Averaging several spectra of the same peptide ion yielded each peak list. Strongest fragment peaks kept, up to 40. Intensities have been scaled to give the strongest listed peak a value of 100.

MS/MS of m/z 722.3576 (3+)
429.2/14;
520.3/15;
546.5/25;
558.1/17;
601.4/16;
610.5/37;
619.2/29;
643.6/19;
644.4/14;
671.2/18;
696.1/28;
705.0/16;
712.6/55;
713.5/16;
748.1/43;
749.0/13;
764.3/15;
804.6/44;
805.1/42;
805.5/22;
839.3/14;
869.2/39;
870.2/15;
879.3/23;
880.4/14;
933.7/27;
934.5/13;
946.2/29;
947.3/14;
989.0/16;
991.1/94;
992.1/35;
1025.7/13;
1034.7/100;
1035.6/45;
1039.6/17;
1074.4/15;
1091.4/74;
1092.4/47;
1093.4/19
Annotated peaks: {"1034.7": "y_19^2", "991.1": "y_18^2", "1091.4": "y_10", "712.6": "y_13^2", "1092.4": "y_10 isotope", "804.6": "y_15^2", "748.1": "y_14^2", "869.2": "y_16^2", "610.5": "y_11^2", "619.2": "y_6", "946.2": "b_9 or b_17^2", "933.7": "y_17^2", "546.5": "y_10^2", "879.3": "y_8", "643.6": "b_12^2", "671.2": "b_6", "558.1": "b_5", "601.4": "y_11-18^2", "1074.4": "b_10", "880.4": "y_8 isotope"}
Peptide call: PSDEELAGFKPDFIVMNGAK
Probability: 0.99
Runners-up: nothing close
Mods: none; Molecular formula: C97H149N23O31S; Theoretical neutral mass: 2164.0511 Da; Matched intensity: 66%; Bond coverage: 11 of 19; Order not shown by the fragments: G8-F9, P11-D12, F13-I14, V15-K20

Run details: organism=Escherichia coli. The spectra were recorded with CID fragmentation. Expect fragment mass errors of up to 0.5 m/z.